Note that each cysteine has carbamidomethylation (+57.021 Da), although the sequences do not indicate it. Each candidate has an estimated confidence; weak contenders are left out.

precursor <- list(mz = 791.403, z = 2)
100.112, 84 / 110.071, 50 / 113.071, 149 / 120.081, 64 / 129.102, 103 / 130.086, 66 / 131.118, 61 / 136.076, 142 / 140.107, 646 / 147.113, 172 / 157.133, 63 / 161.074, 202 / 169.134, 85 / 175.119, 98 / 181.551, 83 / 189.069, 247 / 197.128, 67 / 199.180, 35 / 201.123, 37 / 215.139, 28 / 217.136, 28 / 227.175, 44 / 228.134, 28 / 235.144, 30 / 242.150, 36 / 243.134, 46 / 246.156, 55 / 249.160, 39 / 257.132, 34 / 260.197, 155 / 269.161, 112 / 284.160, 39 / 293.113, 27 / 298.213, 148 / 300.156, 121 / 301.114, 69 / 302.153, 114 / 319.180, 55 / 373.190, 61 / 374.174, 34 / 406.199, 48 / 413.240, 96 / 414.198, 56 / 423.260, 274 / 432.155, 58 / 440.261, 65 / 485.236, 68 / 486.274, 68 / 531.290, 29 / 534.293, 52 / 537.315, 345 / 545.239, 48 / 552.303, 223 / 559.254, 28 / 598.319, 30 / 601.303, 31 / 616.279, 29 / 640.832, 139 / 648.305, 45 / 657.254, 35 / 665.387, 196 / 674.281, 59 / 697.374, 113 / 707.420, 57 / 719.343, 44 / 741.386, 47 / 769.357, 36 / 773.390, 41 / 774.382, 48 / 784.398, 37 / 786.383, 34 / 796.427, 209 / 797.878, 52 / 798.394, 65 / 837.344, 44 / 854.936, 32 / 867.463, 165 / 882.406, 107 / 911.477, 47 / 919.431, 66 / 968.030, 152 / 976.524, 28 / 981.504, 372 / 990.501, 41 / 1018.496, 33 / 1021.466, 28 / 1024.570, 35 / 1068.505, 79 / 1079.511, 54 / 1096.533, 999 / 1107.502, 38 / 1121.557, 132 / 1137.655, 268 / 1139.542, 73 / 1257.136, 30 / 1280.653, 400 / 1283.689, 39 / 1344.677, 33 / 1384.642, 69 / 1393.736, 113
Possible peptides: {"GMLK(+56.03)DNAMLEYLK": 0.90}
Molecular formula: C70H116N16O21S2 | Theoretical neutral mass: 1580.7942 Da | Share of listed intensity explained: 55% | Bonds covered: 11 of 12 | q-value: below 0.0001 | From protein: Ezrin (EZR, P15311) | Location: 181-193 | Protein's organism: Homo sapiens | Neutral mass: 1580.791 Da
Peak annotations:
ion	m/z
y1-18	129.10
y1-17	130.09
immonium Y	136.08
y1	147.11
a2	161.07
b2	189.07
int(LE-28)	215.14
int(LE)	243.13
y2	260.20
int(EY)	293.11
int(LK(+56.03))	298.21
int(K(+56.03)D)	300.16
int(DNA)	301.11
b3	302.15
int(MLE)	374.17
int(LEY)	406.20
int(LK(+56.03)D)	413.24
int(K(+56.03)DN)	414.20
y3	423.26
int(DNAM)	432.16
int(K(+56.03)DNA)	485.24
b4	486.27
y4-18	534.29
y4	552.30
b5	601.30
y10^2+	640.83
y5	665.39
y11^2+	697.37
b7-17	769.36
b7	786.38
y6	796.43
y7	867.46
y8	981.50
y9-17	1079.51
y9	1096.53
y10	1280.65
y11	1393.74

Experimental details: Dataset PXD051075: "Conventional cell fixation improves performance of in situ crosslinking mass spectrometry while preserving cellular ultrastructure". Organisms in this study: Escherichia coli and Homo sapiens. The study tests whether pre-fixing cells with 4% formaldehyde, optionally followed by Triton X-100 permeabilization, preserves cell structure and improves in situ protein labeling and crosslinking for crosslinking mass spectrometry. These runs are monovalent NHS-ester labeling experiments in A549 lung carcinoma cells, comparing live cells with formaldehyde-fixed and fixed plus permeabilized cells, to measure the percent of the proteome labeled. Experimental condition: strain: A549; material: cells; treatment: no fixation; dose: 1 mM labeling reagent; time: 30 min labeling; medium: Ham's F-12K with 10% FBS. enzyme=trypsin. The peptide ions were fragmented by HCD; the mass spectrometer was Orbitrap Eclipse.